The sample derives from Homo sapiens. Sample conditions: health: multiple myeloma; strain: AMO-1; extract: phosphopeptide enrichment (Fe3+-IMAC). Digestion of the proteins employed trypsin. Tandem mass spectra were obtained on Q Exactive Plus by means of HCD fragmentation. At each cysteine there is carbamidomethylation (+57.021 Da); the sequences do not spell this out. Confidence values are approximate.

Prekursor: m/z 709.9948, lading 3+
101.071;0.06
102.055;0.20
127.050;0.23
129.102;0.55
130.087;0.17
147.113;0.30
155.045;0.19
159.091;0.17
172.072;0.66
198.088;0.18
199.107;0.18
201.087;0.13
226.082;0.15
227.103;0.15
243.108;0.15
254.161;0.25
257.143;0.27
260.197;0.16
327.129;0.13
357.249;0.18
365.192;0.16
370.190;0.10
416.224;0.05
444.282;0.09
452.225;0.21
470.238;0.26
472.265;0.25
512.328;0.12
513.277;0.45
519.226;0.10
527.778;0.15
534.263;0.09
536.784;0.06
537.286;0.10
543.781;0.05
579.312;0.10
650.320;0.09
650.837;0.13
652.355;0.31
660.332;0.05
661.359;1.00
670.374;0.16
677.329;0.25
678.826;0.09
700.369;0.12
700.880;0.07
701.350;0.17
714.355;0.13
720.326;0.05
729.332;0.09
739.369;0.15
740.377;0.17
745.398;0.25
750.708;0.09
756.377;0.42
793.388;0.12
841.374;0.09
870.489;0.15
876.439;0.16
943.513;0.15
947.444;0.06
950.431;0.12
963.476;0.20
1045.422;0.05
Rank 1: LRNKS[Phospho]NEDQSMGNWQIK - 0.90
Mods: phosphorylation on S5; Chemical formula: C85H139N28O32PS; Error: +2.7 ppm; Intensity explained: 26%; Neutral mass: 2126.963 Da
Annotation: 101.071 is immonium Q | 102.055 is immonium E | 129.102 is y1-H2O | 130.087 is y1-NH3 | 147.113 is y1 | 159.091 is immonium W | 260.197 is y2 | 470.238 is b8-H3PO4 2+ | 512.328 is b4 | 519.226 is b8 2+ | 534.263 is b9-H3PO4 2+ | 677.329 is prec-H3PO4 3+ | 745.398 is y6 | 876.439 is y7 | 963.476 is y8